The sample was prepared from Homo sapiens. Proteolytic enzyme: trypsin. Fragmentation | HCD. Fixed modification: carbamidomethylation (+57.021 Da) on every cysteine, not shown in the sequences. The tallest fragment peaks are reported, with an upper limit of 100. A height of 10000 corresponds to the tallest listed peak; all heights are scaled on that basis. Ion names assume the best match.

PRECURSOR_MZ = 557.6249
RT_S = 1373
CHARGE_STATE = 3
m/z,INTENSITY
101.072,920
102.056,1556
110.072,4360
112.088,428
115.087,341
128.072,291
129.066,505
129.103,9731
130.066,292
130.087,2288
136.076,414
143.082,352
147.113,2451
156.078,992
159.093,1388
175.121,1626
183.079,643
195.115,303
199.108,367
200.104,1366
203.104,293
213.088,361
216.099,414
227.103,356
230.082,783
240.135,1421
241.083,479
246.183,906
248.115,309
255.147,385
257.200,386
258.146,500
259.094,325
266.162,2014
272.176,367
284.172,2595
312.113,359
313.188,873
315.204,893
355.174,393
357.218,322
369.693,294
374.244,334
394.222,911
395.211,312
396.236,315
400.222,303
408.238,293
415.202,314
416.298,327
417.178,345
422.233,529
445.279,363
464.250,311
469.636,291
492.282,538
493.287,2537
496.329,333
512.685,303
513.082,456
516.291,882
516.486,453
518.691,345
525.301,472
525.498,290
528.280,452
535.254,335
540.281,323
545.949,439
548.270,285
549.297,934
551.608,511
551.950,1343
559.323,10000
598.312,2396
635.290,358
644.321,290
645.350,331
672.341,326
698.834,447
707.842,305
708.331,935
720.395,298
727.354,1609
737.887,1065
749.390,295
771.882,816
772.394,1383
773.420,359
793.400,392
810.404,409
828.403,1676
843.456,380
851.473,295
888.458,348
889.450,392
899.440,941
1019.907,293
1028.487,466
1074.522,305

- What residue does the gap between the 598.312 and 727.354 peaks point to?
  Gap 129.042: glutamate (E), residue mass 129.043.

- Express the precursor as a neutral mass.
  In daltons, 1669.853, from (m/z − 1.00728) × 3.

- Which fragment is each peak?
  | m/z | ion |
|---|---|
| 147.113 | y1 +K |
| 284.172 | y2 +H |
| 598.312 | y4 +WQ |
| 727.354 | y5 +E |
| 828.403 | y6 +T |
| 899.440 | y7 +A |
| 1028.487 | y8 +E |
| 707.842 | y11++ +KEE |
| 771.882 | y12++ +K |
| 257.200 | b2 +KK |
| 129.103 | b2++ |
| 843.456 | b7 |
| 422.233 | b7++ |
| 130.087 | y1-NH3 |
| 266.162 | y2-H2O |
| 394.222 | y3-H2O |
| 395.211 | y3-NH3 |
| 355.174 | y5-H2O++ |
| 810.404 | y6-H2O |
| 698.834 | y11-H2O++ |
| 496.329 | b4-H2O |
| 313.188 | b5-H2O++ |
| 464.250 | b8-NH3++ |
| 528.280 | b9-H2O++ |
| 551.950 | precursor-NH3+++ |
| 240.135 | int(KE-H2O) |
| 241.083 | int(EE-H2O) |
| 258.146 | int(KE) |
| 259.094 | int(EE) |
| 417.178 | int(TEW) |
| 101.072 | immonium Q |
| 102.056 | immonium E |
| 110.072 | immonium H |
| 159.093 | immonium W |

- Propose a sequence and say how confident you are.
  KKKEEEATEWQHK 0.99

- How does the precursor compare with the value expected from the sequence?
  The error is +6.3 ppm relative to the theoretical m/z of 557.6214.

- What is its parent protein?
  Radixin (RDX, P35241), residues 436 to 448.